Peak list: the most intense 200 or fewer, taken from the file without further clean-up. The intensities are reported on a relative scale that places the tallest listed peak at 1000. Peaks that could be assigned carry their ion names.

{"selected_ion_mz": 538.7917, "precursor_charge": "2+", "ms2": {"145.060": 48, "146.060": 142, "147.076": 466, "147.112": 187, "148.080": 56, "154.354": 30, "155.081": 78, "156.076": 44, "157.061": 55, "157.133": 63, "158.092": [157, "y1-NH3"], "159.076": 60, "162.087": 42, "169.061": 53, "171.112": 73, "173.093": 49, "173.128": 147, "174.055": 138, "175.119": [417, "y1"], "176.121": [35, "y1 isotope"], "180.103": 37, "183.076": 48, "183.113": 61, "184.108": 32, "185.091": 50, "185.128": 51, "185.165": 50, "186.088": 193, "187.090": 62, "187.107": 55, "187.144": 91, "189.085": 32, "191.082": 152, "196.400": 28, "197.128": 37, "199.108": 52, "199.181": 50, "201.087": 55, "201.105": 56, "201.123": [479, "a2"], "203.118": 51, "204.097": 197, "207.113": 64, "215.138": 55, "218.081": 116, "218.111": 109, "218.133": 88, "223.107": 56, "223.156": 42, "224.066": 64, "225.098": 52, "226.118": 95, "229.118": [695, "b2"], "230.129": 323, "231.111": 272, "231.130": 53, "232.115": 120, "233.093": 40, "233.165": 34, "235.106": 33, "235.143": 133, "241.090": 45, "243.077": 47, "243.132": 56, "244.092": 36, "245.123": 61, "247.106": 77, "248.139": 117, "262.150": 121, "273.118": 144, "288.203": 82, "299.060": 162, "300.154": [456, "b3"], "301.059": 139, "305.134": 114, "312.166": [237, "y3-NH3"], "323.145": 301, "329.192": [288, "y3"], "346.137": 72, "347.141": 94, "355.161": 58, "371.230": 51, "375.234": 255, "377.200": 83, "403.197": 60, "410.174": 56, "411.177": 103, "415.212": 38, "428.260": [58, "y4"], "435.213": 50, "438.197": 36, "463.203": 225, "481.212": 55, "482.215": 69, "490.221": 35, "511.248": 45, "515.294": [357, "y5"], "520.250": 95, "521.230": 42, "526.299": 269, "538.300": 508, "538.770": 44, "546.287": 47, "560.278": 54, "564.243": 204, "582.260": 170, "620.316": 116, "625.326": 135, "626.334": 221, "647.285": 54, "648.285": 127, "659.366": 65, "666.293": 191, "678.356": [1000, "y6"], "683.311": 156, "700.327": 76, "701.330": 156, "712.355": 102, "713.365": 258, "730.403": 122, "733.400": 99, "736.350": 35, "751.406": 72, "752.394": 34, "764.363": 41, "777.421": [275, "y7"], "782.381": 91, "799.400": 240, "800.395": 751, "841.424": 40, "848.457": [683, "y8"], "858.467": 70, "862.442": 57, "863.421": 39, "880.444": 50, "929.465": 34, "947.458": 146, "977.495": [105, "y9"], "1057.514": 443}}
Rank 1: VEAVYSVPGR (confident, 99%)
Modifications: none | Chemical formula: C48H77N13O15 | Monoisotopic mass: 1075.5662 Da | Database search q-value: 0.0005 | Protein: Elongation factor Tu, mitochondrial (TUFM, P49411) | Protein's organism: Homo sapiens | Neutral mass: 1075.569 Da | Cleavage: one end was not made by the enzyme | Residues whose order the peaks leave open: P8-G9

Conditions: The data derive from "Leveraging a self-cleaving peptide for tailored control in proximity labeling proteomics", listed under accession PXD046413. The sample analysed here came from Homo sapiens. Sample details: material: cells; extract: streptavidin pull-down of biotinylated proteins. The proteins had been digested by trypsin. Instrument = Q Exactive HF. Fragment m/z values are singly charged equivalents where a charge could be assigned, and as recorded otherwise.